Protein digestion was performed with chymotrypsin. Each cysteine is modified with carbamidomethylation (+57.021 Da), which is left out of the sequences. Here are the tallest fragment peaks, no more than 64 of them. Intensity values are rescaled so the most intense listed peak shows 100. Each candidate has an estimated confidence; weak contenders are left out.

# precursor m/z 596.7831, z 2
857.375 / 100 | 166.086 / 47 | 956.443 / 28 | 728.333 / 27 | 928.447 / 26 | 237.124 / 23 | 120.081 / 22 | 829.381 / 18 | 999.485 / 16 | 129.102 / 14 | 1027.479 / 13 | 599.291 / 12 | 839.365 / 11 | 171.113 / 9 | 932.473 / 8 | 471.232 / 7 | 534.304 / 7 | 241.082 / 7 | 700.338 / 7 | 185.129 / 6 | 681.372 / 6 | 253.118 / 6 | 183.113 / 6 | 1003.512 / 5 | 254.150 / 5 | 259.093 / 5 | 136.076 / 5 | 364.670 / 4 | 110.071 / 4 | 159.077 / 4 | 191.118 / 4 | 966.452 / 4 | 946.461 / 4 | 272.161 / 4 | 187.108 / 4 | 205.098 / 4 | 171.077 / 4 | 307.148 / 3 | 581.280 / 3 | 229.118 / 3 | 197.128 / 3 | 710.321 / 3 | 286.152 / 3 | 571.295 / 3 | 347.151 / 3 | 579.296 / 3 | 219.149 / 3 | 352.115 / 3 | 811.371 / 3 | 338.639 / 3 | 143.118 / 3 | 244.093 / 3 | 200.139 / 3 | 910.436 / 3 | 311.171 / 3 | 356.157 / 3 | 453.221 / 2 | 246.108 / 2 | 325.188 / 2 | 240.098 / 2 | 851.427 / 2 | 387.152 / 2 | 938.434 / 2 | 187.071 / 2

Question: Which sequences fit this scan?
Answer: ERGQQEEVAF, very strong

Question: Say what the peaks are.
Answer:
120.081: imm F
143.118: internal-VA-CO
166.086: y1
171.113: internal-VA
229.118: internal-EV
237.124: y2
241.082: internal-EE-H2O
259.093: internal-EE
286.152: b2
356.157: b6-NH3^2
364.670: b6^2
387.152: internal-QEE
453.221: b4-H2O
471.232: b4
571.295: a5
581.280: b5-H2O
599.291: b5
700.338: a6
710.321: b6-H2O
728.333: b6
829.381: a7
839.365: b7-H2O
857.375: b7
928.447: a8
938.434: b8-H2O
956.443: b8
999.485: a9
1027.479: b9

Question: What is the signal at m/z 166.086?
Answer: The peak at m/z 166.086 is the ion y1, which here means the last residue (F), charge 1+.

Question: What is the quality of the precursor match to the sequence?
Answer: Since the calculated m/z is 596.7833, the error works out to -0.3 ppm.

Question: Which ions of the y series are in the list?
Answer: y1 and y2.

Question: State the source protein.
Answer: Ubiquinone biosynthesis monooxygenase COQ6, mitochondrial (coq-6, O01884), residues 116 to 125.